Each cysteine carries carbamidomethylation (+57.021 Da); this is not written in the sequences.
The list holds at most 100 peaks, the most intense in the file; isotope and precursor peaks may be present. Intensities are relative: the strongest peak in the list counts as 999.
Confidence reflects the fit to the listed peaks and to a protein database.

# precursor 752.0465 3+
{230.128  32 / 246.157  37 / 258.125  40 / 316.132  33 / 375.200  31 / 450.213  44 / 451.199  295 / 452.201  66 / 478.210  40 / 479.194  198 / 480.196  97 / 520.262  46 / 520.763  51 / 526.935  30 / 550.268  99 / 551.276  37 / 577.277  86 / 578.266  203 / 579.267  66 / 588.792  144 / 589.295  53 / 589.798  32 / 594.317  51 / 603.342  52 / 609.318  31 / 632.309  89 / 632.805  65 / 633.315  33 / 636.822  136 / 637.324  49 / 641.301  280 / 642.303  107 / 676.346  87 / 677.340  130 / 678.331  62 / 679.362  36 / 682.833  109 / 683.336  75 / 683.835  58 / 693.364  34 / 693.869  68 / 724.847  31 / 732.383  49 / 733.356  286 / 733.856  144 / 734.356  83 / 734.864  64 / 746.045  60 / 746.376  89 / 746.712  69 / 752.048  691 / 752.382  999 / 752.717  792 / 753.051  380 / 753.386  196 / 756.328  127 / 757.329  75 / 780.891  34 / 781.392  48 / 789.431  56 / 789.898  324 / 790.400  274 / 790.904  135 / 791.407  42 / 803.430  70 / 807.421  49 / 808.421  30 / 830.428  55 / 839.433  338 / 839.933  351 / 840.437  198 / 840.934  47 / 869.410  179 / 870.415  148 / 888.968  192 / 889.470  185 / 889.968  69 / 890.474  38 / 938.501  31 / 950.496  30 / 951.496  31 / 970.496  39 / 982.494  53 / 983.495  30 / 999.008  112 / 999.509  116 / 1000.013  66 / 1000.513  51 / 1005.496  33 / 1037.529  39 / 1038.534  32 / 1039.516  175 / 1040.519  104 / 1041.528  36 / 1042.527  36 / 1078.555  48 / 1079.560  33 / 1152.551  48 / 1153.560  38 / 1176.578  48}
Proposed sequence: no reliable match
Neutral mass: 2253.118 Da

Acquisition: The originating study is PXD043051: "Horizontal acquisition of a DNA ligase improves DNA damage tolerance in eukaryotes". The sample originates from Adineta vaga. Recorded for this sample: material: whole animal soluble protein extract. Cleaved with trypsin. Acquisition instrument: timsTOF Pro.